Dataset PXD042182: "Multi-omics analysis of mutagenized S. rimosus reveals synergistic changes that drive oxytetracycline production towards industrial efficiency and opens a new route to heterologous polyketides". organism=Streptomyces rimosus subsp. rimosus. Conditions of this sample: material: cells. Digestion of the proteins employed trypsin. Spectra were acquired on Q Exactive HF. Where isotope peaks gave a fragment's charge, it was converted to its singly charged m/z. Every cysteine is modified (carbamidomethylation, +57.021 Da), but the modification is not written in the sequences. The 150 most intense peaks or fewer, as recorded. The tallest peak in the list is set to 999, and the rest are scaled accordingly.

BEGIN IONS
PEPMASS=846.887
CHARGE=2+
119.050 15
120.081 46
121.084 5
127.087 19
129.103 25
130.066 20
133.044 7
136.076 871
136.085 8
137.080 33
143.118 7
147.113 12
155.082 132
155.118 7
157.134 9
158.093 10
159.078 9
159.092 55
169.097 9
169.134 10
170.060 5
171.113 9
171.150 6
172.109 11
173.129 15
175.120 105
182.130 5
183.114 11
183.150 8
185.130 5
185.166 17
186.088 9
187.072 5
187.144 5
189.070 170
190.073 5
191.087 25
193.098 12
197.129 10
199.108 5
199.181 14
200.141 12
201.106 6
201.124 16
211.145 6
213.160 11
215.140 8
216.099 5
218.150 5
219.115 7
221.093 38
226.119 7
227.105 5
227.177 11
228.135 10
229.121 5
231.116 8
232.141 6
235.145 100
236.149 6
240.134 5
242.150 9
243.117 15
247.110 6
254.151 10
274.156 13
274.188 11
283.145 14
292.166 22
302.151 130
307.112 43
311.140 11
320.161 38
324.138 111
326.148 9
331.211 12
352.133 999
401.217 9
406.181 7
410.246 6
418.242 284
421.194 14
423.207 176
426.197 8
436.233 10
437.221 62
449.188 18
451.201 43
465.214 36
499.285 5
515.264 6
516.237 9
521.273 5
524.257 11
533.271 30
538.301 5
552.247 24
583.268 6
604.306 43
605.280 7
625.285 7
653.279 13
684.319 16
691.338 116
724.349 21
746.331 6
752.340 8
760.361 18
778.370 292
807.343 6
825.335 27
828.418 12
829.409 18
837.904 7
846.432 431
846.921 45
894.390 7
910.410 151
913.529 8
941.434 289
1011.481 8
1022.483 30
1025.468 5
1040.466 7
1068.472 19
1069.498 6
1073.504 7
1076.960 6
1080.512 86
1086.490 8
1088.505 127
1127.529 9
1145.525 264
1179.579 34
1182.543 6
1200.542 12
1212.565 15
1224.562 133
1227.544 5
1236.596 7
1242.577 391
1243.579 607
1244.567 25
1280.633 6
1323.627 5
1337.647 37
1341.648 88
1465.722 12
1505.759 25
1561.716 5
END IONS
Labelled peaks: 175.120 = y1 | 274.188 = y2 | 331.211 = y3 | 418.242 = y4 | 533.271 = y5 | 604.306 = y6 | 691.338 = y7 | 778.370 = y8 | 941.434 = y9 | 1088.505 = y10 | 1145.525 = y11 | 1242.577 = y12 | 1341.648 = y13 | 189.070 = b2 | 352.133 = b3 | 451.201 = b4 | 605.280 = b6 | 752.340 = b7 | 158.093 = y1-NH3 | 401.217 = y4-NH3 | 516.237 = y5-NH3 | 760.361 = y8-H2O | 1224.562 = y12-H2O | 1323.627 = y13-H2O | 324.138 = a3 | 423.207 = a4 | 724.349 = a7 | 127.087 = int(PG-CO) | 155.082 = int(PG) | 159.078 = int(SA) | 169.134 = int(VP-CO) | 187.072 = int(AD) | 193.098 = int(GY-CO) | 197.129 = int(VP) | 221.093 = int(GY) | 254.151 = int(VPG) | 283.145 = int(FY-CO) | 302.151 = int(PGF) | 311.140 = int(FY) | 320.161 = int(GYV) | 465.214 = int(PGFY) | 552.247 = int(PGFYS) | 120.081 = Imm-F | 136.076 = Imm-Y | 121.084 = Imm-F M+1 | 137.080 = Imm-Y M+1 | 190.073 = b2 M+1
Top hit: MGYVPGFYSSADSGVR
Assignment confidence: very strong
Not ruled out: none
Formula: C75H109N19O24S | Backbone bonds with an ion: 14 of 15 | Protein's organism: Streptomyces rimosus | Residues the ladder does not order: M1-G2